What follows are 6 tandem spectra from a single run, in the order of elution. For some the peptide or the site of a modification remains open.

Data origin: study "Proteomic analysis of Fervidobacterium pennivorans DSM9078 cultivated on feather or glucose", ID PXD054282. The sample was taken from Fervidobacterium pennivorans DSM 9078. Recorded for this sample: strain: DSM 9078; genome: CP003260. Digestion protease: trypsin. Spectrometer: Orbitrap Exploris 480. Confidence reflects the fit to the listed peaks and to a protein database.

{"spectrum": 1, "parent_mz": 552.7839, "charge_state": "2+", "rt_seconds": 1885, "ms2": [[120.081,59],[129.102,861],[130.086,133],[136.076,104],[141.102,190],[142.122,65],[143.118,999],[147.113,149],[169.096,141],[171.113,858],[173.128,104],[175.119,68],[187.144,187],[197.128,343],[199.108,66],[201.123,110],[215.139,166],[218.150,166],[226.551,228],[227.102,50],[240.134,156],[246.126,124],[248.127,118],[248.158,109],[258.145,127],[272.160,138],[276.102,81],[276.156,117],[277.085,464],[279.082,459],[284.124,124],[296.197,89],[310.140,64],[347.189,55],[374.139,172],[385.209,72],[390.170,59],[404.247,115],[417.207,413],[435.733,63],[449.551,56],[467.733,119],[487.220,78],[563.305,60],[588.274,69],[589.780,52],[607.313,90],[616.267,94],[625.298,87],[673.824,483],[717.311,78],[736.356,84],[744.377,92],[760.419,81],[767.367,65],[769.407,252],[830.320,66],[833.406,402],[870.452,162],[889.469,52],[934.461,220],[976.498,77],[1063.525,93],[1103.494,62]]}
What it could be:
1. AVTPEM[Oxidation]IEKA [secure, 99%]
Peak labels: a(2) 143.12; b(2) 171.11; y(2)-NH3 201.12; y(2) 218.15; b(3) 272.16; y(3) 347.19; internal PEM[Oxidation] 374.14; y(7)-CH4SO++ 385.21; internal EM[Oxidation]I 390.17; y(7)++ 417.21; y(8)-CH4SO++ 435.73; y(8)++ 467.73; internal PEM[Oxidation]I 487.22; y(5) 607.31; internal PEM[Oxidation]IE 616.27; y(6) 736.36; y(7)-CH4SO 769.41; y(7) 833.41; y(8)-CH4SO 870.45; y(8) 934.46

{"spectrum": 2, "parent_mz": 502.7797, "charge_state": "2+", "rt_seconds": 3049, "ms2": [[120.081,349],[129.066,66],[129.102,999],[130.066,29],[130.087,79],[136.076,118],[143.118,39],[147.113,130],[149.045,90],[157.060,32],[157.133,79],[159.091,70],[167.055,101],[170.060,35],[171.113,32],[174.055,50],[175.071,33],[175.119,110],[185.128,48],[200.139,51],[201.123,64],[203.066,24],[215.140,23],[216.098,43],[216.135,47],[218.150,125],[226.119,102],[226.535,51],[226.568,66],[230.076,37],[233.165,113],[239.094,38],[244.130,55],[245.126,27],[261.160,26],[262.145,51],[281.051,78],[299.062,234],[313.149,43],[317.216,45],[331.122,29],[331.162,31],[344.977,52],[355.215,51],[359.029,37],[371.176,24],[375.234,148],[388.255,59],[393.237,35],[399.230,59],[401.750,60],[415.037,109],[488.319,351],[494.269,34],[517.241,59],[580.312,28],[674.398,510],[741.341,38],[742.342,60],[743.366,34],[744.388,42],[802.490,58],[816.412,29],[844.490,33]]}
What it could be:
1. SDKWILSR [secure, 98%]
Peak labels: imm W 159.09; a(2) 175.07; y(1) 175.12; b(2) 203.07; y(2)-NH3 245.13; b(3)-H2O 313.15; b(3) 331.16; y(3) 375.23; y(6)-NH3++ 393.24; y(6)++ 401.75; y(4) 488.32; p-NH3++ 494.27; b(4) 517.24; y(5) 674.40; y(6) 802.49

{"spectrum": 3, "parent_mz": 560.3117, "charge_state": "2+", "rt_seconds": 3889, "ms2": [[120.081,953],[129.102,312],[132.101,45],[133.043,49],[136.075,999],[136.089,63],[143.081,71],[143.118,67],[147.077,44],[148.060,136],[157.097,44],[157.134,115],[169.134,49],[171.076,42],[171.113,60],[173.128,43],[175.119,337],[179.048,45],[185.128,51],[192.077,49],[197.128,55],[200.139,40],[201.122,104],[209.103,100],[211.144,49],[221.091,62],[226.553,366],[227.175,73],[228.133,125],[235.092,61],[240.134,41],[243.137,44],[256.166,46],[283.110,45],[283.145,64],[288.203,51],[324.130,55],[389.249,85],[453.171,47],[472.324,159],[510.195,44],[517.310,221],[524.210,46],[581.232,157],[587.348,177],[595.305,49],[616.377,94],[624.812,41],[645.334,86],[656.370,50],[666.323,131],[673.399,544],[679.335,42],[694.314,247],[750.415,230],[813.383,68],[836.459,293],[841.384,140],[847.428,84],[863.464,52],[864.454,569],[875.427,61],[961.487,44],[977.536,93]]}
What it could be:
1. AAINYDALIR [secure, 99%]
Peak labels: imm Y 136.08; b(2) 143.08; y(1) 175.12; b(3) 256.17; y(2) 288.20; y(4) 472.32; y(5) 587.35; y(6) 750.42; y(7)-NH3 847.43; y(7) 864.45; y(8) 977.54

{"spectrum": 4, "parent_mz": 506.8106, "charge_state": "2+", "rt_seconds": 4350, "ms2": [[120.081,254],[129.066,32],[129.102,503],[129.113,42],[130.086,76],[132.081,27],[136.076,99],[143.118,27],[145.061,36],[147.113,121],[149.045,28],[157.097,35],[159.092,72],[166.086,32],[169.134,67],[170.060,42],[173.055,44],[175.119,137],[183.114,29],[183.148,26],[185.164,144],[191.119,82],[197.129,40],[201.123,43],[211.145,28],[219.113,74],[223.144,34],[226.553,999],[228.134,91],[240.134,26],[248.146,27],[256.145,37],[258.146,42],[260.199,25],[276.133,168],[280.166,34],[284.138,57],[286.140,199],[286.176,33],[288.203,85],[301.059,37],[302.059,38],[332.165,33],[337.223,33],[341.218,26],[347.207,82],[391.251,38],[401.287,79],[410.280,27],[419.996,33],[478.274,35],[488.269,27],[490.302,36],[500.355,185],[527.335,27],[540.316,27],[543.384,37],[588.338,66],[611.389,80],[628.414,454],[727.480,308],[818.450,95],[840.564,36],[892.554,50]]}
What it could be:
1. GDIVQVLIR [secure, 99%]
Peak labels: imm R 129.11; a(2) 145.06; b(2) 173.06; y(1) 175.12; a(3) 258.15; b(3) 286.14; y(2) 288.20; internal IVQ 341.22; y(3) 401.29; y(4) 500.36; y(5)-NH3 611.39; y(5) 628.41; y(6) 727.48; y(7) 840.56

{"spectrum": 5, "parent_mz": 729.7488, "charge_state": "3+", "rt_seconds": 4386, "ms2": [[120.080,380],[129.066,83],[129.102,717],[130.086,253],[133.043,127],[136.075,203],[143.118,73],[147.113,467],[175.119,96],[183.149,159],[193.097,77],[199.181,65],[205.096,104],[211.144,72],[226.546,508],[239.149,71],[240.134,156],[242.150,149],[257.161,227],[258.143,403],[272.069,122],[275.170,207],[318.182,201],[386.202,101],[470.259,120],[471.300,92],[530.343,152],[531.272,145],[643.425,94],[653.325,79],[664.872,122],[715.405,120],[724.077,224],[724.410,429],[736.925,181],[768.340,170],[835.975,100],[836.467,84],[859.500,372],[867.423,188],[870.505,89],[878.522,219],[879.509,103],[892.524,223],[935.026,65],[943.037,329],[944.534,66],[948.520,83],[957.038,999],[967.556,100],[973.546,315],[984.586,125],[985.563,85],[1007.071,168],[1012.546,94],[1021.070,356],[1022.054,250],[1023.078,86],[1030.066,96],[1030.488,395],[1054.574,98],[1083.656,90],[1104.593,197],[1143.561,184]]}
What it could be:
1. RLIFITDGGMVIRPTLEQK [secure, 99%]
Peak labels: imm F 120.08; y(1)-H2O 129.10; y(1)-NH3 130.09; y(1) 147.11; b(4)-NH3++ 257.16; y(2)-NH3 258.14; y(2) 275.17; y(3)-H2O 386.20; b(4) 530.34; b(5) 643.43; y(12)++ 664.87; y(6) 715.41; p-NH3+++ 724.08; p-NH3+++ iso1 724.41; b(13)++ 736.93; b(15)++ 835.98; b(7) 859.50; b(16)++ 892.52; b(17)-NH3++ 948.52; b(17)++ 957.04; y(8)-NH3 967.56; b(9) 973.55; y(8) 984.59; y(18)-H2O++ 1007.07; b(18)-NH3++ 1012.55; b(18)++ 1021.07; y(9) 1083.66; b(10) 1104.59

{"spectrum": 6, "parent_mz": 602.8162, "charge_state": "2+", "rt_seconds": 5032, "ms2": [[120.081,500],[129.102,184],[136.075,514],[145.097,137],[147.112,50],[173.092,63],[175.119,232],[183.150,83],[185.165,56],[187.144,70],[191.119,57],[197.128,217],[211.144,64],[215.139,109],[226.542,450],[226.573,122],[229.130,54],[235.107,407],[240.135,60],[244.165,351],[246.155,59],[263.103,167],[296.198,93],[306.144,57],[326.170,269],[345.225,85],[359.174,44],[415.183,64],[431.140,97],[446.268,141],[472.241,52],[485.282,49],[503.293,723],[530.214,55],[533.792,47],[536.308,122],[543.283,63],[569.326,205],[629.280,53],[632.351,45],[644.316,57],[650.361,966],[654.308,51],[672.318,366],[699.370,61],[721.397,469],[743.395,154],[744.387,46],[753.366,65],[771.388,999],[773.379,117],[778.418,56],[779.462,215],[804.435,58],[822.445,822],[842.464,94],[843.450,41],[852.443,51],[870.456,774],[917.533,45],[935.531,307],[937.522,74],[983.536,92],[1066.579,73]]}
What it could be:
1. DFYPLPLDPK [favoured, 75%]
Peak labels: imm F 120.08; y(1)-H2O 129.10; imm Y 136.08; y(1) 147.11; a(2) 235.11; y(2) 244.17; b(2) 263.10; internal PLD 326.17; internal PLPLD 536.31; y(5) 569.33; y(7) 779.46